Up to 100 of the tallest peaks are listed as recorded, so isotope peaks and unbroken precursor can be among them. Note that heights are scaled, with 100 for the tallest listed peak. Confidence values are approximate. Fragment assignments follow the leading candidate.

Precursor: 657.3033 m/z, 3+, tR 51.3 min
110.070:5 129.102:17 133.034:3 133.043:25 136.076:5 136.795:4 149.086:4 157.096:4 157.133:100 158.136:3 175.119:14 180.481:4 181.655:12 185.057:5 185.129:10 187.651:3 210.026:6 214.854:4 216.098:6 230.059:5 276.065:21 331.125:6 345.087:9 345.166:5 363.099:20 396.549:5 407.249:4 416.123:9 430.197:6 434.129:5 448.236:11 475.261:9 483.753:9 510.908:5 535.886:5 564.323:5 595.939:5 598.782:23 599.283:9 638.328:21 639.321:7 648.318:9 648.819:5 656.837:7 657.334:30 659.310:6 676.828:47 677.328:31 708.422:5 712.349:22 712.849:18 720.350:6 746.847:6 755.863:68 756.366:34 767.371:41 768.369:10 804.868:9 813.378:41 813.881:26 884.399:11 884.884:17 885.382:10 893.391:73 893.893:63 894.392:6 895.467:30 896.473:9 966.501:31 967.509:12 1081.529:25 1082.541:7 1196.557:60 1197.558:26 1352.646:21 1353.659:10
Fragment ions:
ion	m/z
int(GV-CO)	129.102
imm. C(cam)	133.043
imm. Y	136.076
int(GV)	157.096
a2	157.133
a2 13C	158.136
y1	175.119
b2	185.129
int(SAG)	216.098
int(C[Carbamidomethyl]D)	276.065
int(DSAG)	331.125
int(C[Carbamidomethyl]DS-H2O)	345.087
int(C[Carbamidomethyl]DS)	363.099
int(DDAK)	430.197
y7^2	448.236
y4	475.261
y8^2	483.753
y10^2	598.782
y10^2 13C	599.283
y5	638.328
y11^2	648.318
y11^2 13C	648.819
y12^2	676.828
y12^2 13C	677.328
y13^2	712.349
y13^2 13C	712.849
y14^2	755.863
y14^2 13C	756.366
y6	767.371
y6 13C	768.369
y15-NH3^2	804.868
y15^2	813.378
y15^2 13C	813.881
y16-NH3^2	884.884
y16-NH3^2 13C	885.382
y16^2	893.391
y16^2 13C	893.893
y16^2 13C2	894.392
y7	895.467
y7 13C	896.473
y8	966.501
y8 13C	967.509
y9	1081.529
y9 13C	1082.541
y10	1196.557
y10 13C	1197.558
y12	1352.646
y12 13C	1353.659
Sequences that fit:
1) AIC[Carbamidomethyl]DSAGVDDAKEYNSVR [confident]
Modifications: carbamidomethylation on C3 | Elemental formula: C80H128N24O32S | Calculated monoisotopic mass: 1968.8847 Da | Mass error: +1.7 ppm | Share of listed intensity explained: 86% | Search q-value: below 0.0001 | Protein match: ESX-5 secretion system protein EccC5 (eccC5, P9WNA5) | Organism: Mycobacterium tuberculosis | Order taken from the database: A1-I2, N15-V17

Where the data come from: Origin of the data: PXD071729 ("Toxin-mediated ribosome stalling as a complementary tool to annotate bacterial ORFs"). The sample was prepared from Mycobacterium tuberculosis H37Rv. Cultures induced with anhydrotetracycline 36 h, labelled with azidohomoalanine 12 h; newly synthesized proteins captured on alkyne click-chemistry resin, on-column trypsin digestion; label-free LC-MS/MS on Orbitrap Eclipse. Digestion: trypsin. Recorded on Orbitrap Eclipse.